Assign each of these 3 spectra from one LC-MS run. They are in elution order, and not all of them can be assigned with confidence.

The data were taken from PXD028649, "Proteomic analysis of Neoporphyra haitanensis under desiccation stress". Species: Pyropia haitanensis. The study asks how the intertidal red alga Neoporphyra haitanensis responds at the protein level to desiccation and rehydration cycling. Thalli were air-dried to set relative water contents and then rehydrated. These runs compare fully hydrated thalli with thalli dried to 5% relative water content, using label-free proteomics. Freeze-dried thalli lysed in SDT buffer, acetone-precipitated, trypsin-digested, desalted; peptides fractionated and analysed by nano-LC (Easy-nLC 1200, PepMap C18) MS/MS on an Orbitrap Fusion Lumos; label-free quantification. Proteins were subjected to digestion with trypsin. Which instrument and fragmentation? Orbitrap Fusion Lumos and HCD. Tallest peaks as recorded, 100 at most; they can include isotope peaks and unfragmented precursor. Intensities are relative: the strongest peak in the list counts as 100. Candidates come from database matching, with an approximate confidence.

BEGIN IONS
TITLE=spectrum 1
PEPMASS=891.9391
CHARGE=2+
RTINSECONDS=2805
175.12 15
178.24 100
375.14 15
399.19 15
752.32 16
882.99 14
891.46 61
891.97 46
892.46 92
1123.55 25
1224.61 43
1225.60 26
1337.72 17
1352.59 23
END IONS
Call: MQDAITSVINAADVQGK + a sodium ion in place of a proton (+21.982 Da) (site open)
Estimated probability: 40%
Other possibilities: another sequence or form (confidence 60%)
Marked peaks: 375.14 (b_3), 1123.55 (y_11), 1224.61 (y_12), 1337.72 (y_13), 1352.59 (b_13)

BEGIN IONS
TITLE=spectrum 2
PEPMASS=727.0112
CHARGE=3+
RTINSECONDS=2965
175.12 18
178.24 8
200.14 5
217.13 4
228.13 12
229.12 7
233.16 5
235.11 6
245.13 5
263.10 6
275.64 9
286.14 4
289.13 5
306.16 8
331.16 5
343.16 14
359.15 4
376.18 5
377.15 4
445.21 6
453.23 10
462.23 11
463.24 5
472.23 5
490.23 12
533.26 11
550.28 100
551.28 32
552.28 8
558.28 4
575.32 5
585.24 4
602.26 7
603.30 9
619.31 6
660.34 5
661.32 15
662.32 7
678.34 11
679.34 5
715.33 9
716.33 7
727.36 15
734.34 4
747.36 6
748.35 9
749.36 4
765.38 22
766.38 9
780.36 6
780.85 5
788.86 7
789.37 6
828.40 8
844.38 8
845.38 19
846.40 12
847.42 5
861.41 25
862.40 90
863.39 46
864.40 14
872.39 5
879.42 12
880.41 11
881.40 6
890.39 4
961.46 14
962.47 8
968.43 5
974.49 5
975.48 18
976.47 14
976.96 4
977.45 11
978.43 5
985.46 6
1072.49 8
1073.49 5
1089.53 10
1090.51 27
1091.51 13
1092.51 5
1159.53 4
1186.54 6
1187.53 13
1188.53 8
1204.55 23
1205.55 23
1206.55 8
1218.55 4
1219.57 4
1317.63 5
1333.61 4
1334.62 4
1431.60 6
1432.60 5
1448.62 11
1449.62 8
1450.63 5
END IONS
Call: no peptide assigned

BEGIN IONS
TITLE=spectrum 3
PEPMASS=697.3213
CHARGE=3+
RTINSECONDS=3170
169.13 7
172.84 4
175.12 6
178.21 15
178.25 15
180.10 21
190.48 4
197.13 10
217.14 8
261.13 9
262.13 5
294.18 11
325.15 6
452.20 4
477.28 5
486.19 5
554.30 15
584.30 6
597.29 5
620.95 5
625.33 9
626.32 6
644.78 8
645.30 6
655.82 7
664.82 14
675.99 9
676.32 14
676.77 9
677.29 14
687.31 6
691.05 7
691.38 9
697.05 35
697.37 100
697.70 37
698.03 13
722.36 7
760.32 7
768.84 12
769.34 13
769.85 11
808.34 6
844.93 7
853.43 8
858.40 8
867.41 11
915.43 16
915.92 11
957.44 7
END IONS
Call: LM[Oxidation]TLGDDGPSPVDIAPYFK with a calcium ion in place of two protons (+37.947 Da) (unlocalised)
Estimated probability: 40%
Other possibilities: another sequence or form (confidence 60%)
Marked peaks: 197.13 (b_2-CH4SO), 261.13 (b_2), 294.18 (y_2), 554.30 (y_4), 625.33 (y_5), 655.82 (y_12-H2O^2+), 664.82 (y_12^2+), 675.99 (precursor-CH4SO^3+), 676.32 (precursor-CH4SO^3+ M+1), 808.34 (y_15^2+), 915.43 (y_17^2+)